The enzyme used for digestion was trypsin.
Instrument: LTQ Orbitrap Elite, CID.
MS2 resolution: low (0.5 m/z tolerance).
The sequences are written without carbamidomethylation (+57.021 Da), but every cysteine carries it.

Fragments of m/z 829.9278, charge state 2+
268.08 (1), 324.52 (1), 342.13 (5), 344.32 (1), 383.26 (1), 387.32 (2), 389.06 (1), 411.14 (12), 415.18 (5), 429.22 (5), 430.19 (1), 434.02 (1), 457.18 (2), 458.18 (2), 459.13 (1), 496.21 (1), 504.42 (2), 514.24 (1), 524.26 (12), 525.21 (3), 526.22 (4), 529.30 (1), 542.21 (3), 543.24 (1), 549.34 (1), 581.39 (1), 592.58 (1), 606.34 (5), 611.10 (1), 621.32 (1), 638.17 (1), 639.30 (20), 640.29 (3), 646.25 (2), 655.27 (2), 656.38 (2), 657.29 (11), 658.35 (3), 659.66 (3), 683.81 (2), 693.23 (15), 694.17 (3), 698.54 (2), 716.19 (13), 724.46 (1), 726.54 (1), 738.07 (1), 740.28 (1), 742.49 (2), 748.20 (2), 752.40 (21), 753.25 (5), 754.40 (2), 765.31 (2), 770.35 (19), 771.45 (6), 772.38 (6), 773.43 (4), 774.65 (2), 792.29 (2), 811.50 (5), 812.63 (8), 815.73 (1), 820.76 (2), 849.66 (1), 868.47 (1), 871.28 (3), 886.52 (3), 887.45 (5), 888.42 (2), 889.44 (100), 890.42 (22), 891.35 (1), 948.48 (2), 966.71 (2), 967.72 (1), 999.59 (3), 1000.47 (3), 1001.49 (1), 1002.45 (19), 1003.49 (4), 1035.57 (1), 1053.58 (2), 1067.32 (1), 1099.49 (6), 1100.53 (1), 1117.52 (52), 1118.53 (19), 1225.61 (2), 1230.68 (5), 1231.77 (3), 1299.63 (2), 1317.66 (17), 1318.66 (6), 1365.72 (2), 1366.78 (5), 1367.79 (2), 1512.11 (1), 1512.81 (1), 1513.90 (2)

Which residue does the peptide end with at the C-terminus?
Lysine, i.e. K.

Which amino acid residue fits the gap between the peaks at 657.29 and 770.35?
A difference of 113.06 is observed; it matches leucine or isoleucine (L/I), residue mass 113.08.

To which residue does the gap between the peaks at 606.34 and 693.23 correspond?
The gap equals 86.89 and corresponds to serine (S), which has a residue mass of 87.03.

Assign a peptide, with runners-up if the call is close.
DIISIDLPVSGDSAEK
Confidence: 99%

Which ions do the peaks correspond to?
y6 at 606.34; y7 +S at 693.23; y8 +V at 792.29; y9 +P at 889.44; y10 +L at 1002.45; y11 +D at 1117.52; y12 +I at 1230.68; y13 +S at 1317.66; y14^2+ +I at 716.19; y15^2+ +I at 772.38; b3 +DII at 342.13; b4 +S at 429.22; b5 +I at 542.21; b6 +D at 657.29; b7 +L at 770.35; b12 at 1225.61; y11-18 at 1099.49; b4-18 at 411.14; b5-18 at 524.26; b6-18 at 639.30; b7-18 at 752.40; b9-18 at 948.48; a7 at 742.49; b4 isotope at 430.19; b6 isotope at 658.35; y7 isotope at 694.17; b7-18 isotope at 753.25; b7 isotope at 771.45; y9 isotope at 890.42; y10 isotope at 1003.49; y11 isotope at 1118.53; y12 isotope at 1231.77; y13 isotope at 1318.66

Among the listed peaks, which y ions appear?
y6, y7, y8, y9, y10, y11, y12, y13, y14 and y15.